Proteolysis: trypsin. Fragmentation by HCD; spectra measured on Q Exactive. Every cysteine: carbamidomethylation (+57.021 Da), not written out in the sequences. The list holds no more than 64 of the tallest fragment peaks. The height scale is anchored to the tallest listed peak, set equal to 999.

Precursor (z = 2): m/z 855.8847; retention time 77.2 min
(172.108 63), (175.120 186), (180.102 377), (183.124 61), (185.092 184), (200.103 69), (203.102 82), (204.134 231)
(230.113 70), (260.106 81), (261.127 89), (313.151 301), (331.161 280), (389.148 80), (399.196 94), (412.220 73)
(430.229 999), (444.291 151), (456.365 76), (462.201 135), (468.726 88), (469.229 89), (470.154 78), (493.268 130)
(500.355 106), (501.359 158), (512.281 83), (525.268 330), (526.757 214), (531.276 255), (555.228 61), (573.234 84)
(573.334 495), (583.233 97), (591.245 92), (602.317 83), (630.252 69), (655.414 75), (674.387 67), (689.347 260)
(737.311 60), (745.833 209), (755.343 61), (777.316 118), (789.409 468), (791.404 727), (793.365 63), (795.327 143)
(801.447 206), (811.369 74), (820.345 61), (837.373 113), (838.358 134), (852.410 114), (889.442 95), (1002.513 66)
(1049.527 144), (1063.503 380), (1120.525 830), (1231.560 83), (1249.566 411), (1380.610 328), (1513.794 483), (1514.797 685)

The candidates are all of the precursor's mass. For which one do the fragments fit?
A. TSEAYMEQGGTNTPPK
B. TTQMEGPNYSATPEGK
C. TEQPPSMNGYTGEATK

Answer: B
The matched b and y ions number 0 for A, 14 for B and 0 for C.

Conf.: 99%
Ion assignments: 204.134: y2 +GK, 430.229: y4 +PE, 531.276: y5 +T, 602.317: y6 +A, 689.347: y7 +S, 852.410: y8 +Y, 1063.503: y10 +PN, 1120.525: y11 +G, 1249.566: y12 +E, 1380.610: y13 +M, 203.102: b2 +TT, 331.161: b3 +Q, 462.201: b4 +M, 591.245: b5 +E, 412.220: y4-H2O, 1231.560: y12-H2O, 745.833: y14-H2O++, 185.092: b2-H2O, 313.151: b3-H2O, 573.234: b5-H2O, 630.252: b6-H2O, 230.113: int TQ, 260.106: int QM, 389.148: int QME